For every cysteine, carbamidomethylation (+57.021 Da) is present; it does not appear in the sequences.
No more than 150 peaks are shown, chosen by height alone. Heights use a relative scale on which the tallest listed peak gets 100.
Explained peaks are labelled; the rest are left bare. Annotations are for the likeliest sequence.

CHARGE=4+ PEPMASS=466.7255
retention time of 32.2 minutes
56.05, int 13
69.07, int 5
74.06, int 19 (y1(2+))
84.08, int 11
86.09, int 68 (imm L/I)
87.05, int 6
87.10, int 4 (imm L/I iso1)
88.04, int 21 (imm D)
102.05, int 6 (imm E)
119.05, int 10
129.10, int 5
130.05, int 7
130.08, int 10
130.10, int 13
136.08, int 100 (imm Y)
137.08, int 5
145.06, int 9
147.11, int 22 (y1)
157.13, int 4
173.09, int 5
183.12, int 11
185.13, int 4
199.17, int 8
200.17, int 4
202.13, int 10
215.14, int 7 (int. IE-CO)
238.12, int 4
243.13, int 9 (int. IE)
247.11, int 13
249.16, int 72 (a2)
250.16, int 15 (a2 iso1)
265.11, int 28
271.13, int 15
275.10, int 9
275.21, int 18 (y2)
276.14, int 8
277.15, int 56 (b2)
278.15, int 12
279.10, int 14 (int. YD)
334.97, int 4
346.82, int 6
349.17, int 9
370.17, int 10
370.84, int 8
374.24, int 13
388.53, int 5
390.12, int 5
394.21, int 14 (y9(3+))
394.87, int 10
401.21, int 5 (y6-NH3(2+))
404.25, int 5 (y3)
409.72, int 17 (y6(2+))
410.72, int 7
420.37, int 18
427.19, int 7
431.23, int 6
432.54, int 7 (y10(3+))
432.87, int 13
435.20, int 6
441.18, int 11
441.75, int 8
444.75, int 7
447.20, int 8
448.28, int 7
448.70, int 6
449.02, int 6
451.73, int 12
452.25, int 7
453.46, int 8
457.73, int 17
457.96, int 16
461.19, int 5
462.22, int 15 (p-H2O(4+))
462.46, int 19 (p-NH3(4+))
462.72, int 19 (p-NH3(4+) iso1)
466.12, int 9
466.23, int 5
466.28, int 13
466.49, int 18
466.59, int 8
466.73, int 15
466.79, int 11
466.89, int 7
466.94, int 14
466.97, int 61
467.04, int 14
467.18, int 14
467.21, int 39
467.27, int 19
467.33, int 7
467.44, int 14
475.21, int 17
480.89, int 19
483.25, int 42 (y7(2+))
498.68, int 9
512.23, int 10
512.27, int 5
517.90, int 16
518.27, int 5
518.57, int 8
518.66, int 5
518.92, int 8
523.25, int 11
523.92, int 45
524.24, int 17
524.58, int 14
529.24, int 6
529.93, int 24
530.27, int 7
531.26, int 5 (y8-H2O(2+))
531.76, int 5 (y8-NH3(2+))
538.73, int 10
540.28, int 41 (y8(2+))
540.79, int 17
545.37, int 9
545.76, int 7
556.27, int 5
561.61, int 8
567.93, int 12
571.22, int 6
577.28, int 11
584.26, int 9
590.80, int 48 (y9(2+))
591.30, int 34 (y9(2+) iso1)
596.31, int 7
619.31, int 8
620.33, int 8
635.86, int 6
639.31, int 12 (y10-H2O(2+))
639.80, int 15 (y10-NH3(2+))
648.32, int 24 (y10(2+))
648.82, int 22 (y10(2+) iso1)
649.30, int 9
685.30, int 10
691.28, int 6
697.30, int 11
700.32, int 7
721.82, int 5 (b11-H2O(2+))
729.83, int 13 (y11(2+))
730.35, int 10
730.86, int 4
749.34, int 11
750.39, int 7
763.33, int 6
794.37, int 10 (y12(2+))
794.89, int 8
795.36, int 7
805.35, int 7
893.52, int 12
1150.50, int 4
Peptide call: YIEYDTNFREEEKK
How sure: almost certain
Elemental formula: C83H122N20O29
Calculated mass: 1862.8687 Da
Precursor error: +2.3 ppm
Cleavages seen: 10 of 13
Protein match: peptidylprolyl isomerase (L484_015821, W9RDP0)
Residues: 410-423
Neutral mass: 1862.873 Da
Order not fixed by the main ion series: Y1-I2, R9-E11

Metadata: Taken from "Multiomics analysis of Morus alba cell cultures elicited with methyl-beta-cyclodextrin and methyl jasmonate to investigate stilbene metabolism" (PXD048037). The sample was taken from Morus alba. The sample: material: suspension culture cells; extract: total protein, phenol extraction, tryptic digest. The protein sample was treated with trypsin for digestion. The fragmentation method was CID, and the measurements were made on 6550 iFunnel Q-TOF LC/MS.